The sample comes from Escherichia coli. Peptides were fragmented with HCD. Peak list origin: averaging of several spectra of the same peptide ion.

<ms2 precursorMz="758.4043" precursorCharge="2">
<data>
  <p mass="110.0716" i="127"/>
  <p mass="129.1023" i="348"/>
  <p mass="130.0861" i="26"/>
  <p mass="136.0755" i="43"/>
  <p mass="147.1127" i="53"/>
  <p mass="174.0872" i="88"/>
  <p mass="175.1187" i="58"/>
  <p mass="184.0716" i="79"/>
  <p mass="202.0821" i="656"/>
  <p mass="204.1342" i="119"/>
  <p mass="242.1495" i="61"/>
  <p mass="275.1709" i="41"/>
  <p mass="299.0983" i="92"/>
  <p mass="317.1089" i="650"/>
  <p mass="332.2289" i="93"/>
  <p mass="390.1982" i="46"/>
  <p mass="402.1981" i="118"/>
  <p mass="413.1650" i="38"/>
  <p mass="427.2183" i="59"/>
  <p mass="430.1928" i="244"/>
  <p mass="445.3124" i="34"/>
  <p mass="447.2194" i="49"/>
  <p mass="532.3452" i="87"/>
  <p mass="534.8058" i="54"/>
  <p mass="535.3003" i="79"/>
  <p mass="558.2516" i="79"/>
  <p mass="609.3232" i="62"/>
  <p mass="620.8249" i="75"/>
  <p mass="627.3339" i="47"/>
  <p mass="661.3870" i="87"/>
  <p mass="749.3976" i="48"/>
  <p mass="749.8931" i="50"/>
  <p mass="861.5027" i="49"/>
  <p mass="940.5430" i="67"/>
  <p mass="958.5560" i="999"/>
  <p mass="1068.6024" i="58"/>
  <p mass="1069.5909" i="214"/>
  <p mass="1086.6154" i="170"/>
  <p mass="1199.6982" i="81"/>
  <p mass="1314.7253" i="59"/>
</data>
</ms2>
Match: NSDIQPTVESLKGK
Confidence: secure, 99%
Mods: none; Bonds covered: 11 of 13; From protein: Histidine-binding periplasmic protein (hisJ, P0AEU0); Protein positions: 121-134; Organism: Escherichia coli; Order not shown by the fragments: N1-S2, T7-V8
Fragment ions: [(147.1127, "y1 +K"), (204.1342, "y2 +G"), (332.2289, "y3 +K"), (445.3124, "y4 +L"), (532.3452, "y5 +S"), (661.3870, "y6 +E"), (861.5027, "y8 +TV"), (958.5560, "y9 +P"), (1086.6154, "y10 +Q"), (1199.6982, "y11 +I"), (1314.7253, "y12 +D"), (202.0821, "b2 +NS"), (317.1089, "b3 +D"), (430.1928, "b4 +I"), (558.2516, "b5 +Q"), (129.1023, "y1-H2O"), (130.0861, "y1-NH3"), (940.5430, "y9-H2O"), (1068.6024, "y10-H2O"), (1069.5909, "y10-NH3"), (534.8058, "y10-H2O^2+"), (535.3003, "y10-NH3^2+"), (184.0716, "b2-H2O"), (299.0983, "b3-H2O"), (413.1650, "b4-NH3"), (174.0872, "a2"), (402.1981, "a4"), (749.3976, "p-H2O^2+"), (749.8931, "p-NH3^2+"), (242.1495, "int IQ"), (427.2183, "int PTVE"), (627.3339, "int PTVESL")]